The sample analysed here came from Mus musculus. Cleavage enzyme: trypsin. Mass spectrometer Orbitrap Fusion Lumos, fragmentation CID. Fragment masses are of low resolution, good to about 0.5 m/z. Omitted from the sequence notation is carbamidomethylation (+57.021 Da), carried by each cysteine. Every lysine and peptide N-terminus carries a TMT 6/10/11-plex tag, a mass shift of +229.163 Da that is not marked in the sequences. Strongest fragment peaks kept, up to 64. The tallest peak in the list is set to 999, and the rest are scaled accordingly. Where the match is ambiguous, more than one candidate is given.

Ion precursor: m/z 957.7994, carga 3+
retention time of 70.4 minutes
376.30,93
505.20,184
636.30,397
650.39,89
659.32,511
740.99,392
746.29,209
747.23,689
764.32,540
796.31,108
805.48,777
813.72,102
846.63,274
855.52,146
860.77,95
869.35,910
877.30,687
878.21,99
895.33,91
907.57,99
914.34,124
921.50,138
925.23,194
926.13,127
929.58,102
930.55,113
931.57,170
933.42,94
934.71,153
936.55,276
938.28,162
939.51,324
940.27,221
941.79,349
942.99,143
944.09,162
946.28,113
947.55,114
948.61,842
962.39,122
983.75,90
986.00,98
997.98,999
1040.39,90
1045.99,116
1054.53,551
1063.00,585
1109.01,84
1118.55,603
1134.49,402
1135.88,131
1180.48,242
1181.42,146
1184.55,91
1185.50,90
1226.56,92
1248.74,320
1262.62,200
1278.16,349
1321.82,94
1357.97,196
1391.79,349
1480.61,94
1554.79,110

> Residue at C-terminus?
The residue is lysine (K).

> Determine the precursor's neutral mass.
The value is 2870.376 Da, the product of (m/z − 1.00728) and 3.

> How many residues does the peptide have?
20 residues long.

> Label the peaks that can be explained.
376.30 [y_1+], 505.20 [y_2+], 636.30 [y_3+], 764.32 [y_4+], 877.30 [y_5+], 948.61 [y_6+], 1134.49 [y_7+], 1262.62 [y_8+], 1391.79 [y_9+], 1554.79 [y_10+], 1063.00 [y_15++], 1278.16 [y_19++], 747.23 [b_5+], 1180.48 [b_9+], 659.32 [b_10++], 1480.61 [b_11+], 740.99 [b_11++], 805.48 [b_12++], 869.35 [b_13++], 962.39 [b_14++], 997.98 [b_15++], 1054.53 [b_16++], 1118.55 [b_17++], 1248.74 [b_19++], 746.29 [y_4-H2O+], 930.55 [y_6-H2O+], 933.42 [b_7-H2O+], 650.39 [b_10-H2O++], 796.31 [b_12-H2O++], 878.21 [y_5+ M+1], 1181.42 [b_9+ M+1]

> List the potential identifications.
SPMSDFGTQHYEQWAIQMEK [0.99]

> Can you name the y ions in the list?
y1, y2, y3, y4, y5, y6, y7, y8, y9, y10, y15 and y19.